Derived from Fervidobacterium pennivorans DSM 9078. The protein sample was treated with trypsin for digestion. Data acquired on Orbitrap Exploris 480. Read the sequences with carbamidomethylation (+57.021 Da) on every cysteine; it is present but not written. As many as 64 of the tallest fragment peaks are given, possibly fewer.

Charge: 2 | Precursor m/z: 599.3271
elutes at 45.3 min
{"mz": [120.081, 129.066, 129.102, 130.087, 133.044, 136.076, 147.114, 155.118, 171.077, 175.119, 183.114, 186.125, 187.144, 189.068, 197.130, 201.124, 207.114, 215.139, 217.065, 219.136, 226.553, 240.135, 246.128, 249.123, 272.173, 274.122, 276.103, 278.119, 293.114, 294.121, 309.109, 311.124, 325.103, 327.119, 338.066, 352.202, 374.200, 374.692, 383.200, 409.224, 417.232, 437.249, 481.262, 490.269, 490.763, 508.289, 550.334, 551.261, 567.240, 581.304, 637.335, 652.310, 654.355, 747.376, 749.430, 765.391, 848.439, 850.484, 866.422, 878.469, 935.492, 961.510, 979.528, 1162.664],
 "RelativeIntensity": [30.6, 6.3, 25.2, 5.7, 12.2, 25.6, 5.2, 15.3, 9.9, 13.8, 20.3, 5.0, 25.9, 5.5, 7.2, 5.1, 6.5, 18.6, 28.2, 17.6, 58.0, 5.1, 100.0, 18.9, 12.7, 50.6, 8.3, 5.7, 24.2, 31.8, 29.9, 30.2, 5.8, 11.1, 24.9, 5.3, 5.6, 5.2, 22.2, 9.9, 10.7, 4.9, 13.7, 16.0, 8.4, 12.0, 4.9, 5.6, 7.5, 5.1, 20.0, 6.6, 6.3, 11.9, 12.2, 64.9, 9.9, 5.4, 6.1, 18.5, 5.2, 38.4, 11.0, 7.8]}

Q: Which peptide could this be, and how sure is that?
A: ITHGVEQITIS 99%

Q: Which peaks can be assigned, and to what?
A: 765.391 is b7; 961.510 is b9-H2O; 187.144 is a2; 383.200 is b7²⁺; 637.335 is b6; 215.139 is b2; 878.469 is b8; 219.136 is y2; 490.269 is b9²⁺; 481.262 is b9-H2O²⁺; 508.289 is b5; 747.376 is b7-H2O; 979.528 is b9; 409.224 is b4; 197.130 is b2-H2O; 374.200 is b7-H2O²⁺; 850.484 is a8; 352.202 is b3; 374.692 is b7-NH3²⁺; 201.124 is y2-H2O

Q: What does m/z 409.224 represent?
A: The ion b4 accounts for m/z 409.224: the first 4 residues (ITHG), charge 1+.

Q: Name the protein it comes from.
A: Zn-dependent protease-like protein (Ferpe_1908, H9UEL4), residues 386 to 396.

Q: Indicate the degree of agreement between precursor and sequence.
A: The mass error is -0.4 ppm, as the calculated m/z is 599.3273.